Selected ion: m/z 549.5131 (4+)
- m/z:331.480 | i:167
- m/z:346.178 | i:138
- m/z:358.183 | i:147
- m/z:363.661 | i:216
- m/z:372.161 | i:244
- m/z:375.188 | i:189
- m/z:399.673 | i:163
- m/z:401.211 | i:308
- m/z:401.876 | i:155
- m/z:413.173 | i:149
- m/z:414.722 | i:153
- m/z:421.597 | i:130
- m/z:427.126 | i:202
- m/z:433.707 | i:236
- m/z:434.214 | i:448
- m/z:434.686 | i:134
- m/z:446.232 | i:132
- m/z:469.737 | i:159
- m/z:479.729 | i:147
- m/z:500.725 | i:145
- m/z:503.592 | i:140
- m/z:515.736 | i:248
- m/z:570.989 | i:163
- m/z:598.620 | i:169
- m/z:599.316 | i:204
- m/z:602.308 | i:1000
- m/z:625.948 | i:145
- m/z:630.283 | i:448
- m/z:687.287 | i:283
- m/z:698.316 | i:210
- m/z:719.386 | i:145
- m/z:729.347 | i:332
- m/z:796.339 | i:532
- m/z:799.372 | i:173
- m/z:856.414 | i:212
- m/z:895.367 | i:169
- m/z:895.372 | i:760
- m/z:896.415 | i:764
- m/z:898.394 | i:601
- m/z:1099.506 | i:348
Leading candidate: AGHHM[+15.9949]HHAPPPIPTDHAAER
Probability: 90%
Monoisotopic mass: 2194.0239 Da | Explained intensity: 35% | Bond coverage: 7 of 19 | Source protein: Copper resistance protein B (CCNA_01016, A0A0H3C699) | Residues: 68-87 | Termini: one end was not made by the enzyme
Peak labels: b9^3+ at 331.480 | y11^3+ at 401.876 | y4 at 446.232 | y14^3+ at 503.592 | y11^2+ at 602.308 | b6 at 687.287 | y6 at 698.316 | y7 at 799.372 | b8 at 895.372 | y8 at 896.415

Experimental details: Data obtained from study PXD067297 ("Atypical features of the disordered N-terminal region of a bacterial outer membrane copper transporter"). Sample origin: Caulobacter vibrioides NA1000. The sample: strain: NA1000; medium: PYE. The peptides result from digestion with trypsin. What were the spectra measured on? timsTOF Pro.